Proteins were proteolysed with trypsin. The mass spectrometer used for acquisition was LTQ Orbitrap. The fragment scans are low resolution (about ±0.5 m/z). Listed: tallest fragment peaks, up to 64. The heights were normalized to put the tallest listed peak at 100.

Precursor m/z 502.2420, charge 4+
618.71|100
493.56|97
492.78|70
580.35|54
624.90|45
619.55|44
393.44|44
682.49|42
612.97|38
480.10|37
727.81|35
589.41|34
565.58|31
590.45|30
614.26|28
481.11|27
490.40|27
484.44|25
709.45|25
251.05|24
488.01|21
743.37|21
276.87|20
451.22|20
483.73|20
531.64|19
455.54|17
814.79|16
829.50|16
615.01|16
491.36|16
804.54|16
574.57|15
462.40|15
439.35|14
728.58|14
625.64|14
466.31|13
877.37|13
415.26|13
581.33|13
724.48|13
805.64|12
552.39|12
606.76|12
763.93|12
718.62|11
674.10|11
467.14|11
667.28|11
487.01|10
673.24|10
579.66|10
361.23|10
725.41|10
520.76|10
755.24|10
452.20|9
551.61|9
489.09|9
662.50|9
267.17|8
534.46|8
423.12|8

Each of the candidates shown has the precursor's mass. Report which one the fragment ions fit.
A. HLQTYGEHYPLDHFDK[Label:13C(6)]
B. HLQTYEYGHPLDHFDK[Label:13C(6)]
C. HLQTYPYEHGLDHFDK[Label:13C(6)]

Option: A; peptide: HLQTYGEHYPLDHFDK[Label:13C(6)]. Compare the matched b and y ions: 23 for A, 18 for B and 18 for C.

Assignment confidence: very strong, 99%
Assigned peaks:
618.71,b15(3+)
393.44,y9(3+)
682.49,y11(2+)
480.10,b4
727.81,b12(2+)
589.41,y9(2+)
565.58,b9(2+)
251.05,b2
483.73,b8(2+)
829.50,b7
877.37,y7
415.26,y3
552.39,y4
763.93,y12(2+)
667.28,y5
361.23,b3-H2O
520.76,y8(2+)